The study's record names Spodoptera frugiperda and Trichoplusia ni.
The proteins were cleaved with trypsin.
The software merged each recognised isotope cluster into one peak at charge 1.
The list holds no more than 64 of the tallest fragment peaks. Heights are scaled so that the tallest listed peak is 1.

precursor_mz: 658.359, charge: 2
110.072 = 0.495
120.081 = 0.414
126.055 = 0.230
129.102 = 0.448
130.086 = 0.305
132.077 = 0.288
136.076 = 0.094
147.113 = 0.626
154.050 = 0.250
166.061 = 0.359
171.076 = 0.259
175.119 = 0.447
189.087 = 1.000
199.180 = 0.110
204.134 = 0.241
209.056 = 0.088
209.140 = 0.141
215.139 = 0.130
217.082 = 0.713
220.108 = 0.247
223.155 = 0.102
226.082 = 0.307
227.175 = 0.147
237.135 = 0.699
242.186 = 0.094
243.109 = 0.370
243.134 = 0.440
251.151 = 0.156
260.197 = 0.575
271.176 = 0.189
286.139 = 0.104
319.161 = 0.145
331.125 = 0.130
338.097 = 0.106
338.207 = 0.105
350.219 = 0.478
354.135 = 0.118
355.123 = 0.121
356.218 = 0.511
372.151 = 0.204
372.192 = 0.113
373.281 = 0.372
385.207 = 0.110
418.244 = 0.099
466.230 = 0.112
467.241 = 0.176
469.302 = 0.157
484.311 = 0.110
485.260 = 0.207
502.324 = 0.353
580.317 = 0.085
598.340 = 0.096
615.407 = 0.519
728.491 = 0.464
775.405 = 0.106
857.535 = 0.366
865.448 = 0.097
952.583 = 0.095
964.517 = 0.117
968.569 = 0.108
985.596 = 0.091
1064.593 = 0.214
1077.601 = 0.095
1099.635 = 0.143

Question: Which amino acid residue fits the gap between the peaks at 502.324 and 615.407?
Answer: Between the peaks lies a gap of 113.083, matching leucine or isoleucine (L/I), for which the residue mass is 113.084.

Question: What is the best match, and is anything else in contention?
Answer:
1. SENQEILEILK - 0.99

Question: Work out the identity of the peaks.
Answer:
  147.11 y1+
  260.20 y2+
  373.28 y3+
  502.32 y4+
  615.41 y5+
  728.49 y6+
  857.54 y7+
  985.60 y8+
  1099.64 y9+
  217.08 b2+
  331.13 b3+
  129.10 y1-H2O+
  130.09 y1-NH3+
  242.19 y2-H2O+
  484.31 y4-H2O+
  968.57 y8-NH3+
  189.09 a2+
  338.21 EIL-H2O internal
  356.22 EIL internal
  372.15 ENQ internal
  469.30 ILEI internal
  485.26 EILE internal

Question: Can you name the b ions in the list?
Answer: b2 and b3.